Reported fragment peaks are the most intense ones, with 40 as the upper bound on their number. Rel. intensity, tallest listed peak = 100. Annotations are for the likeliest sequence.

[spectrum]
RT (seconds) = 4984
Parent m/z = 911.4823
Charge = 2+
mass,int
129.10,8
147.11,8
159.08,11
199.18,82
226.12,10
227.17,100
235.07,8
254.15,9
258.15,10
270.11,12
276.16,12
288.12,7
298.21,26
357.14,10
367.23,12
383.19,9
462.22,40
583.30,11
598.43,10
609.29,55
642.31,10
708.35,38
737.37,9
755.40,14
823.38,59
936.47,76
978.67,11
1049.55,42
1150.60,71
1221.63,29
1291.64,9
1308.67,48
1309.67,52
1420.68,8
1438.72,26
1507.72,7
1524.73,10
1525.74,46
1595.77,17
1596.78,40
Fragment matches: 147.11 = y1 +K | 276.16 = y2 +E | 462.22 = y4 +GE | 609.29 = y5 +F | 708.35 = y6 +V | 823.38 = y7 +D | 936.47 = y8 +L | 1049.55 = y9 +L | 1150.60 = y10 +T | 1221.63 = y11 +A | 1308.67 = y12 +S | 1524.73 = y14 +SE | 1595.77 = y15 +A | 227.17 = b2 +LL | 298.21 = b3 +A | 129.10 = y1-H2O | 258.15 = y2-H2O | 1291.64 = y12-NH3 | 1420.68 = y13-NH3 | 1507.72 = y14-NH3 | 367.23 = b4-H2O | 583.30 = b6-H2O | 199.18 = a2 | 159.08 = int AS | 270.11 = int ASE-H2O | 288.12 = int ASE | 1309.67 = y12 M+1
Ranked matches:
1. LLASESATLLDVFGEEK	99%
Modified residues: none | Precursor error: +5.1 ppm | Intensity explained: 80% | Measured neutral mass: 1820.950 Da | Residues the ladder does not order: S4-E5, G14-E15

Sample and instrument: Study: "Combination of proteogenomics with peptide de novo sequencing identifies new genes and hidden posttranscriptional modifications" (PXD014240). Sampled organism(s): Sordaria macrospora. Sample conditions: strain: R19027 (wild type); genotype: wild type; genome: PRJNA391581; material: mycelium; time: 7 days; medium: BMM liquid medium; method: trypsin digestion, pH 8. Digestion protease: trypsin.